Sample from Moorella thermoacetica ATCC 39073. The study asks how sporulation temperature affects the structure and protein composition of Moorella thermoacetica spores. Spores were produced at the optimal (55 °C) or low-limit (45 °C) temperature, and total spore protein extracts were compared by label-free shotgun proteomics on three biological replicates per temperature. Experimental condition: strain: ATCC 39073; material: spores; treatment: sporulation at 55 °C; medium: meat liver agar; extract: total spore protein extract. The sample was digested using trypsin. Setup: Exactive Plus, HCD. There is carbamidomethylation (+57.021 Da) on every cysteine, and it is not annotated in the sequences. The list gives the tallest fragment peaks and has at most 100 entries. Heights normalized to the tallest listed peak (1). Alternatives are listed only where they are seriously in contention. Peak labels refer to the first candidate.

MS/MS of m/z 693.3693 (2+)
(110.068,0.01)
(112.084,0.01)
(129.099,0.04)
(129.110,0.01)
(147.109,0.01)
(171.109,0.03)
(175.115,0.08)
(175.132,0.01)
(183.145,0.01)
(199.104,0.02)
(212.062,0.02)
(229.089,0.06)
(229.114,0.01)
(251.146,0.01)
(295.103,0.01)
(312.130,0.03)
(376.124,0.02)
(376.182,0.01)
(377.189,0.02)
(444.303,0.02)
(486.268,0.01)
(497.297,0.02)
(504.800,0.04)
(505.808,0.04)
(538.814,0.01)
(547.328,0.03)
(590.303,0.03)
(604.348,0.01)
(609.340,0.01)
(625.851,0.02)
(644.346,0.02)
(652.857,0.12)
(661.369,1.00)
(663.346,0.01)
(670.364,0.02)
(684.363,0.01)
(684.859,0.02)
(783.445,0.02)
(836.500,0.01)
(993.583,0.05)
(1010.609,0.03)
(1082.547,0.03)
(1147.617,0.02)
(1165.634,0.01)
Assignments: y3 +IRR at 444.303 | y8 at 1010.609 | y8^2 at 505.808 | b3 +NNM(ox) at 376.124 | y5-NH3 at 670.364 | y6-NH3 at 783.445 | y8-NH3 at 993.583 | y8-NH3^2 at 497.297 | b3-CH4SO at 312.130 | b10-CH4SO at 1147.617 | precursor-CH4SO^2 at 661.369 | precursor-H2O^2 at 684.363 | precursor-NH3^2 at 684.859
Plausible peptides:
* NNM(ox)PILNEIRR, strong
Elemental formula: C57H100N20O18S
Share of listed intensity explained: 63%
Measured neutral mass: 1384.724 Da
Residues the ladder does not order: N1-M3, P4-E8, I9-R11